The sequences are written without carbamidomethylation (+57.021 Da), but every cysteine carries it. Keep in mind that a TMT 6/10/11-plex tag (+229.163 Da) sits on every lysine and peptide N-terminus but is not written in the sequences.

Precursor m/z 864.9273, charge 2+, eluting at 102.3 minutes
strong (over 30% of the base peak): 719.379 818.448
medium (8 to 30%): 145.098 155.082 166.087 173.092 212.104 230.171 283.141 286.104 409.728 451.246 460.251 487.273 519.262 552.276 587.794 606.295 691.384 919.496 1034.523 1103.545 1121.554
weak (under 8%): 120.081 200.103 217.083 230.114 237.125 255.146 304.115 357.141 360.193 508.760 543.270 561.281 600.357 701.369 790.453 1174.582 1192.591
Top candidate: SSDSLVTDSAAGATAF, very strong
Mods: only the fixed ones
Theoretical neutral mass: 1727.8417 Da
Precursor error: -0.9 ppm
Explained intensity: 76%
Backbone bonds with an ion: 10 of 15
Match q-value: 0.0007
Protein: Repressible alkaline phosphatase (PHO8, P11491)
Termini: one end was not made by the enzyme
Fragment annotation: 719.38 (b(5)), 818.45 (b(6)), 286.10 (int. TDS-H2O), 606.30 (b(4)), 1034.52 (b(8)), 519.26 (b(3)), 691.38 (a(5)), 212.10 (int. SAA-H2O), 173.09 (int. AT), 145.10 (int. AT-CO), 1103.55 (b(9)-H2O), 230.17 (tag ion), 1121.55 (b(9)), 919.50 (b(7)), 166.09 (y(1)), 155.08 (int. AT-H2O), 1192.59 (b(10)), 230.11 (int. SAA), 217.08 (int. TD), 790.45 (a(6)), 120.08 (immonium F), 304.12 (int. TDS), 701.37 (b(5)-H2O), 237.13 (y(2)), 1174.58 (b(10)-H2O), 200.10 (int. AAG)

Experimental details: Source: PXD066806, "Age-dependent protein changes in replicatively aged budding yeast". The biological source of the sample is Saccharomyces cerevisiae. The study asks which nuclear proteins change in abundance in the earliest stages of replicative aging in budding yeast. Nuclei from young daughter cells (about 0-2 generations) and moderately aged mother cells (about 6-7 generations) from mini-chemostat aging devices were compared by TMT proteomics, with 5 biological replicates per group multiplexed together. Peptides were generated by digestion with trypsin. Measured on Q Exactive.